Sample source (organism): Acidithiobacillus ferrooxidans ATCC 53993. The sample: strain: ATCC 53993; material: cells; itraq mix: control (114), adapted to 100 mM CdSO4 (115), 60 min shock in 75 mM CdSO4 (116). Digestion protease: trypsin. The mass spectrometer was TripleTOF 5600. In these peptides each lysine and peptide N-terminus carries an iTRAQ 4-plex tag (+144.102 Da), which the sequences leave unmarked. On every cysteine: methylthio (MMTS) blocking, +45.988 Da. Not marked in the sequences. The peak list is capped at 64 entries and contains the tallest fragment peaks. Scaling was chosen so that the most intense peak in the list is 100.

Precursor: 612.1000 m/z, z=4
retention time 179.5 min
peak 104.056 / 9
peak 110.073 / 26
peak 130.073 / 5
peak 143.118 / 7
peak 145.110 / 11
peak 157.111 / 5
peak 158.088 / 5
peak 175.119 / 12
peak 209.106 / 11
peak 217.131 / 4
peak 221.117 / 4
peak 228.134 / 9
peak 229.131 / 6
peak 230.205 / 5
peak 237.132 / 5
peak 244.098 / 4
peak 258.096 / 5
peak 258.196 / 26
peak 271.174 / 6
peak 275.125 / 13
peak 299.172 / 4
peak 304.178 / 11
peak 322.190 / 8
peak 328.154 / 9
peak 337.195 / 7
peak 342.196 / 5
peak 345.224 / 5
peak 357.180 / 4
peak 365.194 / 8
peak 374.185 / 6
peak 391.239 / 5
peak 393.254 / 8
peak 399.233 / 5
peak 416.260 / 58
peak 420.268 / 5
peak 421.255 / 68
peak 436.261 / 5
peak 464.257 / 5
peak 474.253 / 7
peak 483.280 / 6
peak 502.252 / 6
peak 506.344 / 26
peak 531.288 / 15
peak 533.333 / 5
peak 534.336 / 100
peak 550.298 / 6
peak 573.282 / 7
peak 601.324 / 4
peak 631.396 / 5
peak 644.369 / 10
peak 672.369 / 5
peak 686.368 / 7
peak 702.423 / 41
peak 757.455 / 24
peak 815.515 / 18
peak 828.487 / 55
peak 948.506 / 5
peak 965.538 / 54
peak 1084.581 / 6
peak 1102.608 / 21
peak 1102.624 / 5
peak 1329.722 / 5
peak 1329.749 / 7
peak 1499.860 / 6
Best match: LYIPALMAVGAVHHALIDAGLR - 0.99
Modified residues: only the fixed ones
Elemental formula: C110[13C]3H185N30[15N]O27S
Calculated mass: 2444.3848 Da
Precursor mass error: -5.7 ppm
Assigned peaks: [(175.119, "y(1)"), (345.224, "y(3)"), (416.260, "y(4)"), (531.288, "y(5)"), (644.369, "y(6)"), (757.455, "y(7)"), (828.487, "y(8)"), (965.538, "y(9)"), (483.280, "y(9)++"), (1102.608, "y(10)"), (1329.749, "y(13)"), (1499.860, "y(15)"), (258.196, "b(1)"), (421.255, "b(2)"), (534.336, "b(3)"), (631.396, "b(4)"), (702.423, "b(5)"), (815.515, "b(6)"), (271.174, "y(2)-NH3"), (399.233, "y(4)-NH3"), (1084.581, "y(10)-H2O"), (506.344, "a(3)"), (228.134, "internal AVG"), (237.132, "internal VH"), (275.125, "internal HH"), (299.172, "internal AVGA"), (365.194, "internal GAVH"), (104.056, "imm M"), (110.073, "imm H"), (145.110, "tag ion")]